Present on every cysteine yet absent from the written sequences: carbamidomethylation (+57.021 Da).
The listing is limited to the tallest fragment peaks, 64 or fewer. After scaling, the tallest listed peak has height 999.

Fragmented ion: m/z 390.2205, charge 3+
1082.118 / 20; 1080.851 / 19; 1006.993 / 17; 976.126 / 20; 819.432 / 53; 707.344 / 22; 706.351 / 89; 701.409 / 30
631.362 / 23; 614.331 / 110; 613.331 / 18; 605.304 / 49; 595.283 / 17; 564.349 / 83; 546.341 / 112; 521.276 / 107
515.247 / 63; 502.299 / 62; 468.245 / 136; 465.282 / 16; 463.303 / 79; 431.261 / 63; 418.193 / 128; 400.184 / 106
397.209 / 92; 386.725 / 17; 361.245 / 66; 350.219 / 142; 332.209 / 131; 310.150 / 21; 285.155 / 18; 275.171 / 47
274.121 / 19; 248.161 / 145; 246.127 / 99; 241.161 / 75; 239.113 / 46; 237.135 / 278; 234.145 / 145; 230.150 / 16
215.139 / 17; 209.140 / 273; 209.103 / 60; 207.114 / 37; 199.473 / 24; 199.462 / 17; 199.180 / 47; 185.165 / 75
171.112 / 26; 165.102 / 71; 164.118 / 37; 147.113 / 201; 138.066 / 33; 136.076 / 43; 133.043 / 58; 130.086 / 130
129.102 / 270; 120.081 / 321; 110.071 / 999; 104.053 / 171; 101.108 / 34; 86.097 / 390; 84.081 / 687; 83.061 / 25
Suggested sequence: HVIITHAYSK
P(correct): 99%
Alternative assignments: none close
Monoisotopic mass: 1167.6400 Da
Error: -0.3 ppm
Explained intensity: 68%
Bond coverage: 8 of 9
Organism: Schistosoma mansoni
Stretches of unproven order: H1-V2
Marked peaks: 84.081 (imm(K-NH3)), 86.097 (imm(L/I)), 101.108 (imm(K)), 110.071 (imm(H)), 129.102 (y1-H2O), 130.086 (y1-NH3), 136.076 (imm(Y)), 147.113 (y1), 209.103 (int HA), 209.140 (a2), 215.139 (int IT), 234.145 (y2), 237.135 (b2), 239.113 (int TH), 310.150 (int THA), 332.209 (b3-H2O), 350.219 (b3), 386.725 (b7 2+), 397.209 (y3), 463.303 (b4), 465.282 (int IITH), 468.245 (y4), 546.341 (b5-H2O), 564.349 (b5), 605.304 (y5), 701.409 (b6), 706.351 (y6), 819.432 (y7)
Likely also present: KSDSPMCITK, 3+, precursor 389.52. Ions: 248.161 (y2), 361.245 (y3), 418.193 (b4), 515.247 (b5), 521.276 (y4)

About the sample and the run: The sample comes from Schistosoma mansoni. For digestion, trypsin was used.